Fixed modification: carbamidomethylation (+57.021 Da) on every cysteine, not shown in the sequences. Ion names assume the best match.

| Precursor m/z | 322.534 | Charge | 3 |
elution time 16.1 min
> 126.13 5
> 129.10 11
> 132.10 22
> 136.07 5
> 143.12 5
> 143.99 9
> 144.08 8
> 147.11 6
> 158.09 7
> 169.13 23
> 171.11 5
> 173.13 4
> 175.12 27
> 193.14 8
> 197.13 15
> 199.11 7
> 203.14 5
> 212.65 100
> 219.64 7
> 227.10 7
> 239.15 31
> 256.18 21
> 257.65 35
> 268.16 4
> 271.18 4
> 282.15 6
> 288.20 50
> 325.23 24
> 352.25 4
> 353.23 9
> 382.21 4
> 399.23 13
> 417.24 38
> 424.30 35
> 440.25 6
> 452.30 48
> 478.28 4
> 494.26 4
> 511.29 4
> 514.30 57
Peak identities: 175.12 y1, 288.20 y2, 417.24 y3, 514.30 y4, 257.65 y4++, 256.18 b2, 353.23 b3, 452.30 b4, 158.09 y1-NH3, 399.23 y3-H2O, 239.15 b2-NH3, 325.23 a3, 424.30 a4, 169.13 internal PV-CO, 197.13 internal PV, 199.11 internal PE-CO, 227.10 internal PE
Peptide: VRPVPEIR
Match probability: 99%
Molecular formula: C43H76N14O11
Calculated mass: 964.5818 Da
Bonds covered: 6 of 7
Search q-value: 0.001
Precursor neutral mass: 964.580 Da
Order not fixed by the main ion series: V1-R2

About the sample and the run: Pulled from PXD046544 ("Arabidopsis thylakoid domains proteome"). The sample originates from Arabidopsis thaliana. Sample conditions: strain: Col-0; genotype: wild type; material: thylakoid grana fraction. Proteins were subjected to digestion with trypsin. The measurements used Q Exactive as the mass spectrometer and HCD for fragmentation.